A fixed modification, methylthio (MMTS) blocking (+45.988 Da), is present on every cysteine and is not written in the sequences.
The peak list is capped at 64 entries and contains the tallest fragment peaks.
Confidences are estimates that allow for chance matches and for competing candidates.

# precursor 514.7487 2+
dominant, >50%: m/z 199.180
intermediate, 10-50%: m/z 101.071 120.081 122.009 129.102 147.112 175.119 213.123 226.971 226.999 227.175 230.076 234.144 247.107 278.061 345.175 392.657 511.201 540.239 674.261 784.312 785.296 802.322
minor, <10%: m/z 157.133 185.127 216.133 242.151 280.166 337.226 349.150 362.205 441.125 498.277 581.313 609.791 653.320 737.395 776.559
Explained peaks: {"147.112": "y(1)", "234.144": "y(2)", "362.205": "y(3)", "511.201": "y(4)", "674.261": "y(5)", "802.322": "y(6)", "227.175": "b(2)", "129.102": "y(1)-H2O", "216.133": "y(2)-H2O", "345.175": "y(3)-NH3", "784.312": "y(6)-H2O", "785.296": "y(6)-NH3", "392.657": "y(6)-H2O++", "337.226": "b(3)-H2O", "199.180": "a(2)", "242.151": "IQ internal", "278.061": "CQ internal", "441.125": "QYC internal", "101.071": "immonium Q"}
Peptide call: LIQYCQSK
Match confidence: almost certain
Molecular formula: C44H73N11O13S2
Mass error: -0.2 ppm
Share of listed intensity explained: 60%
Backbone bonds with an ion: 6 of 7
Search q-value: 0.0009
Protein match: Aldo-keto reductase family 1 member B1 (AKR1B1, P15121)
Residues: 196-203
Observed mass: 1027.483 Da

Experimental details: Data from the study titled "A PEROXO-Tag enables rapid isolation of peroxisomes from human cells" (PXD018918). The sample comes from Homo sapiens. Experimental condition: strain: HEK293T; material: whole-cell lysate; extract: none (whole-cell digest); pool: Control-PEROXO and HA-PEROXO cells combined, high pH fractionated. The protein sample was treated with trypsin for digestion. Mass spectrometer used: Q Exactive HF-X.